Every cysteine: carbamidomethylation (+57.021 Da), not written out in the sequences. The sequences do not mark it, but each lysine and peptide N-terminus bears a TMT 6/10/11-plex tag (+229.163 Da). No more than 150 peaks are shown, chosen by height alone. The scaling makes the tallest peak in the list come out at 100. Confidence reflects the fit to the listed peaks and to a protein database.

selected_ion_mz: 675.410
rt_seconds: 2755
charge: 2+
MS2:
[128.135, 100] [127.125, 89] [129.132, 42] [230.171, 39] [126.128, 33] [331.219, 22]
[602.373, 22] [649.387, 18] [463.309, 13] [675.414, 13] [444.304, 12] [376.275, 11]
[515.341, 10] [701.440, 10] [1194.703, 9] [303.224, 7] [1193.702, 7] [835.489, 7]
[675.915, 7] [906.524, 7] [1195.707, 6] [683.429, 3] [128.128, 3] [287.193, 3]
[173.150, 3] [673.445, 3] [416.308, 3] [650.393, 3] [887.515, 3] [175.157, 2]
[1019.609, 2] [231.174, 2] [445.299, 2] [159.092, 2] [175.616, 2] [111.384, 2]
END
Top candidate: TIASVWSK
Est. probability: 99%
Modifications: only the fixed ones
Calculated monoisotopic mass: 1348.8120 Da
Bonds covered: 7 of 7
From protein: Hemoglobin, beta adult 2 (hbba2, Q6ZM12)
Position in protein: 11-18
Taxon: Danio rerio
Precursor neutral mass: 1348.805 Da
Ion assignments: y1 +K at 376.275, y2 +S at 463.309, y3 +W at 649.387, y5 +SV at 835.489, y6 +A at 906.524, y7 +I at 1019.609, b1 +T at 331.219, b2 +I at 444.304, b3 +A at 515.341, b4 +S at 602.373, b5 +V at 701.440, b6 +W at 887.515, y2-H2O at 445.299, b5-H2O at 683.429, a1 at 303.224, a2 at 416.308, a5 at 673.445, prec++ at 675.414, imm. W at 159.092, cleaved tag at 230.171, tag reporter at 126.128, tag reporter at 127.125, tag reporter at 128.128, tag reporter at 128.135, tag reporter at 129.132, cleaved tag 13C at 231.174, y3 13C at 650.393, prec++ 13C at 675.915

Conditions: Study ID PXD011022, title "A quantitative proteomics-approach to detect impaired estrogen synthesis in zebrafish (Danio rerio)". Sample species: Danio rerio. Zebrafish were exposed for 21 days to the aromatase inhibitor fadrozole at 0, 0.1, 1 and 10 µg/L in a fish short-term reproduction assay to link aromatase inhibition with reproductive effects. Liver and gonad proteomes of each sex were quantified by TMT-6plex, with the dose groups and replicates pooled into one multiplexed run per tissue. Sample conditions: material: testis; time: 21 days exposure. Digestion enzyme: trypsin. For these measurements the instrument was Q Exactive.